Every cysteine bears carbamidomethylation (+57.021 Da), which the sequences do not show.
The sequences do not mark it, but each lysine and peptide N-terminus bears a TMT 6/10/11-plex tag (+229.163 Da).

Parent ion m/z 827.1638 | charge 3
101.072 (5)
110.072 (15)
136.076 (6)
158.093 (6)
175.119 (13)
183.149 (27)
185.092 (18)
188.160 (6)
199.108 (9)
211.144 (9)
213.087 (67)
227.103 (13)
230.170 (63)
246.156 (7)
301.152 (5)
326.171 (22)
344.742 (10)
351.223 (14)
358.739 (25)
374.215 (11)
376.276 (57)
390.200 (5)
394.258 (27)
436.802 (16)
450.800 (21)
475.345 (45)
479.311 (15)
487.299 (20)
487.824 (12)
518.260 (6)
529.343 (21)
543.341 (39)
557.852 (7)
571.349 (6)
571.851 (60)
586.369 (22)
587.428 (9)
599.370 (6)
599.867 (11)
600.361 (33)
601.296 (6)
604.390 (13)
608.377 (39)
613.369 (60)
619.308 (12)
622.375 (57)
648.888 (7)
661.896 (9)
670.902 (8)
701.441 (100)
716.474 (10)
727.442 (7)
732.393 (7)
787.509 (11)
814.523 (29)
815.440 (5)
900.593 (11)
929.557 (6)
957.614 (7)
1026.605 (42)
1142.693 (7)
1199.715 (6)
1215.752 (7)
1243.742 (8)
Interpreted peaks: 376.276 (y1 +K), 475.345 (y2 +V), 604.390 (y3 +E), 701.441 (y4 +P), 351.223 (y4(2+)), 814.523 (y5 +L), 929.557 (y6 +D), 1026.605 (y7 +P), 587.428 (b1 +K), 716.474 (b2 +E), 358.739 (b2(2+)), 787.509 (b3 +A), 394.258 (b3(2+)), 900.593 (b4 +I), 450.800 (b4(2+)), 957.614 (b5 +G), 479.311 (b5(2+)), 543.341 (b6(2+) +Q), 1142.693 (b7 +G), 571.851 (b7(2+)), 1243.742 (b8 +T), 622.375 (b8(2+)), 670.902 (b9(2+) +P), 727.442 (b10(2+) +I), 613.369 (b8-H2O(2+)), 661.896 (b9-H2O(2+)), 1215.752 (a8), 183.149 (int(PI-CO)), 185.092 (int(PD-CO)), 199.108 (int(TP)), 211.144 (int(PI)), 213.087 (int(PD)), 227.103 (int(PE)), 326.171 (int(IPD)), 101.072 (immonium Q), 230.170 (tag ion)
Top hit: KEAIGQGTPIPDLPEVK 0.99
Modifications: only the fixed ones
Calculated mass: 2478.4666 Da
Precursor mass error: +1.2 ppm
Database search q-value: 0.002
Measured neutral mass: 2478.470 Da
Termini: one end was not made by the enzyme

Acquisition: Biological source: Mus musculus. The sample: strain: C57BL/6 background; material: tibialis anterior muscle; health: mixed: healthy and Duchenne muscular dystrophy models; time: 16 weeks of age; multiplexed genotypes: wild type, mdx, mdx52 (3 mice each); fraction: IEF fraction 62. Peptides were produced with trypsin as the protease. Data were collected with HCD fragmentation on Q Exactive.